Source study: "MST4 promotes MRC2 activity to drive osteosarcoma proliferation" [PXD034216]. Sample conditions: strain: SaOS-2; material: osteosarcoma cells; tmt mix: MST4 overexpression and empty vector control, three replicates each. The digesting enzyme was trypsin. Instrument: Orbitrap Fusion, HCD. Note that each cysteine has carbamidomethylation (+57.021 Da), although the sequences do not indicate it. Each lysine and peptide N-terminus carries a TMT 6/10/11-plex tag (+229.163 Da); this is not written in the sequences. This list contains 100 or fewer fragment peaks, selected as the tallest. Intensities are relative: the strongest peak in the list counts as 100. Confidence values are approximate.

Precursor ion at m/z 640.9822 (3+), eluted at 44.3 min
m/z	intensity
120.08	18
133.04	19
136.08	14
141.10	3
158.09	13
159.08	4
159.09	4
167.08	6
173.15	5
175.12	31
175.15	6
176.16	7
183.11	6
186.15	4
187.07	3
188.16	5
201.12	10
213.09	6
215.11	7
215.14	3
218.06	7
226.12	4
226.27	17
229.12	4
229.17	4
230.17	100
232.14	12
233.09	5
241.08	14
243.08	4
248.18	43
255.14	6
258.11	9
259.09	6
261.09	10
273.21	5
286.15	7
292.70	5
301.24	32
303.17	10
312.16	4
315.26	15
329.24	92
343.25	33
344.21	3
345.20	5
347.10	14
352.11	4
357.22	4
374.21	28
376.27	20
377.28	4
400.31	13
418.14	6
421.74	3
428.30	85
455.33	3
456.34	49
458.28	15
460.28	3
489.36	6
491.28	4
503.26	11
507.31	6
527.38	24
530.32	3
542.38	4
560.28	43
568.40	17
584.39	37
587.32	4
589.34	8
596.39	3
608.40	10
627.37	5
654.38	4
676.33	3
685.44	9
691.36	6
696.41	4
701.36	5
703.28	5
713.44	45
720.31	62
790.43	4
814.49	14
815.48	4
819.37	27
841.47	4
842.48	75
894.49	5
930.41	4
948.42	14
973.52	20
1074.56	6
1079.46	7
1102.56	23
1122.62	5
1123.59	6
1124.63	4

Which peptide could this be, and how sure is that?
LIQEEMEVCGEAAGR
Certainty: very high

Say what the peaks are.
175.12  y1
232.14  y2
303.17  y3
374.21  y4
503.26  y5
560.28  y6
720.31  y7
819.37  y8
948.42  y9
1079.46  y10
343.25  b1
456.34  b2
584.39  b3
713.44  b4
842.48  b5
973.52  b6
1102.56  b7
158.09  y1-NH3
215.11  y2-NH3
286.15  y3-NH3
703.28  y7-NH3
930.41  y9-H2O
696.41  b4-NH3
315.26  a1
685.44  a4
1074.56  a7
159.08  internal-GE-CO
187.07  internal-GE
201.12  internal-EV-CO
218.06  internal-CG
229.12  internal-EV
233.09  internal-EM-CO
241.08  internal-EE-H2O
243.08  internal-EM-H2O
258.11  internal-QE
259.09  internal-EE
261.09  internal-EM
347.10  internal-CGE
418.14  internal-CGEA
133.04  imm. C(cam)
230.17  intact tag

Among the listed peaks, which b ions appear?
b1, b2, b3, b4, b5, b6 and b7.